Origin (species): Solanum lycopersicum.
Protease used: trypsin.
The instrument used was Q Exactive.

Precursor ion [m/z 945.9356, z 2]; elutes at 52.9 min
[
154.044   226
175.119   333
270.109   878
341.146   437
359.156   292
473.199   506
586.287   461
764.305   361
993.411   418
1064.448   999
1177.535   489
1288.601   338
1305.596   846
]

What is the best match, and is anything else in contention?
[Acetyl]-GSTANIQLATQSEDEER
Probability correct: 0.99
Alternatives: none found

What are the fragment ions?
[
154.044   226 ?
175.119   333 y1+
270.109   878 b3-H2O+
341.146   437 b4-H2O+
359.156   292 b4+
473.199   506 b5+
586.287   461 b6+
764.305   361 y6+
993.411   418 y8+
1064.448   999 y9+
1177.535   489 y10+
1288.601   338 ?
1305.596   846 y11+
]

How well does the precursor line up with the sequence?
The computed m/z is 945.9374; the error is therefore -1.9 ppm.